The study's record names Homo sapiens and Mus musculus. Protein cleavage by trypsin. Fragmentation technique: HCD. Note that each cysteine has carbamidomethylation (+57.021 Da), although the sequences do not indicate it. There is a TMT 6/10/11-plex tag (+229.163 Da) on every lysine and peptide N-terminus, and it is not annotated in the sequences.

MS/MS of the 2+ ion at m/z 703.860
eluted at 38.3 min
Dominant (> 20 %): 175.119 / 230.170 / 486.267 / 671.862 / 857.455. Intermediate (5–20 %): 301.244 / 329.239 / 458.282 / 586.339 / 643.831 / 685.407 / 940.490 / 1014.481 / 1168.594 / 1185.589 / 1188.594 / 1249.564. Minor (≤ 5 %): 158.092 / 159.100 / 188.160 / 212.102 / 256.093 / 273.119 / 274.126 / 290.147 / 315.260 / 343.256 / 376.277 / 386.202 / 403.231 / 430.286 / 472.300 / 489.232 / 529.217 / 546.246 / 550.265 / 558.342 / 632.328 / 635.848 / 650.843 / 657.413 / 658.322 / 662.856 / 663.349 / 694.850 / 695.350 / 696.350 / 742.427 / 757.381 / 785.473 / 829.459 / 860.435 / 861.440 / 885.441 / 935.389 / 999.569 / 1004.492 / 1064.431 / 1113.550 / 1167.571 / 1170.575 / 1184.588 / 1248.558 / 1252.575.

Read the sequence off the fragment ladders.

Precursor neutral mass is 1405.705 Da (m/z 703.860, charge state 2+).

y series from the C-terminal end, starting value H2O + H+ (19.018):
y1 175.119: +156.101 = R
y2 290.147: +115.028 = D
y3 403.231: +113.084 = L/I
y4 550.265: +147.034 = M(+15.99)
Taking the last y ion from MH+ leaves 856.45 = residues not identified by this step

The b ions, taken from the N-terminus, build up from a proton (1.007):
b1 329.239: +328.232 = V with the terminal +229.16
b2 458.282: +129.043 = E
b3 586.339: +128.057 = Q
b4 685.407: +99.068 = V
b5 742.427: +57.020 = G
b6 857.455: +115.028 = D
b7 1004.492: +147.037 = M(+15.99)
Last b ion to whole peptide (MH+, less water): 384.21 = residues not identified by this step

Spectrum assigned to VEQVGDM[+15.9949]IDR (calc. 1405.707 Da). Caveat: nothing in these steps tells L from I.

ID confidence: confident, 99%
Marked peaks:
158.092: y1-NH3
175.119: y1
230.170: tag ion
273.119: y2-NH3
290.147: y2
301.244: a1
329.239: b1
386.202: y3-NH3
403.231: y3
430.286: a2
458.282: b2
486.267: y4-CH4SO
550.265: y4
558.342: a3
586.339: b3
657.413: a4
671.862: prec-CH4SO^2+
685.407: b4
694.850: prec-H2O^2+
695.350: prec-NH3^2+
742.427: b5
757.381: y7-CH4SO
829.459: a6
857.455: b6
885.441: y8-CH4SO
940.490: b7-CH4SO
1004.492: b7
1014.481: y9-CH4SO